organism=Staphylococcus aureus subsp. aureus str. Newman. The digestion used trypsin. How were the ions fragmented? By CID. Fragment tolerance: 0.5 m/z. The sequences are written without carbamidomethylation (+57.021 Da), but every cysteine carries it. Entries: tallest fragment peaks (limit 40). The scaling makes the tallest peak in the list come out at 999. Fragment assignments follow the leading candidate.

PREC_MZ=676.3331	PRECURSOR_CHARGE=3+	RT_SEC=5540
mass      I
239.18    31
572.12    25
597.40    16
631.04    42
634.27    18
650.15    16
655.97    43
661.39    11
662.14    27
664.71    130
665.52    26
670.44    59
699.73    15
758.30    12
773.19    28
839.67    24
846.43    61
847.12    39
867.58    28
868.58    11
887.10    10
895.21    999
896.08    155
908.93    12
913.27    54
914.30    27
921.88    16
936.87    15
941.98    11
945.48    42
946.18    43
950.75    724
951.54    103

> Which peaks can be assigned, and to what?
867.58 is y6 | 655.97 is y9^2+ | 773.19 is y11^2+ | 846.43 is y12^2+ | 895.21 is y13^2+ | 945.48 is y14^2+ | 239.18 is b2 | 670.44 is precursor-H2O^3+ | 868.58 is y6 isotope

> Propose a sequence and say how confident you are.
{"HTPFFSNYR[+10.0083]PQFYFR[+10.0083]": "very strong"}

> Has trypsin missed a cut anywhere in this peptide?
None.

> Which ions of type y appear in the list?
y6, y9, y11, y12, y13 and y14.